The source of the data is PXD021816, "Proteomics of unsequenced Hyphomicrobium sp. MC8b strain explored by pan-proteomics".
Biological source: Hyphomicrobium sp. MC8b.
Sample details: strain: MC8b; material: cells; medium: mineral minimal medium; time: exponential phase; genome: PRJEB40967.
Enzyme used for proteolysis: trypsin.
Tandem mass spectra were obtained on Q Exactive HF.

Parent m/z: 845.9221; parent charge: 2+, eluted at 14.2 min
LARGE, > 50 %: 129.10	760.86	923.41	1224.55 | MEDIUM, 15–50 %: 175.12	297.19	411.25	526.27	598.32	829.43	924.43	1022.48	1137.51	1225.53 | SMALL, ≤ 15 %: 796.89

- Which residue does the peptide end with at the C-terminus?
  Arginine [R].

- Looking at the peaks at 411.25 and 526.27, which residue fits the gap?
  The gap is 115.02, which matches aspartate (D), residue mass 115.03.

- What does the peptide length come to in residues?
  Length: 15 residues.

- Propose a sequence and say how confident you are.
  #1 VAPAKSDVHMEDVHR - very high

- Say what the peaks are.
  175.12,y1
297.19,PAK internal
411.25,y3
526.27,y4
598.32,PAKSDV internal
760.86,y13++
923.41,y7
1022.48,y8
1137.51,y9
1224.55,y10

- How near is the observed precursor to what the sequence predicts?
  theoretical_mz=845.9201; error=+2.3 ppm.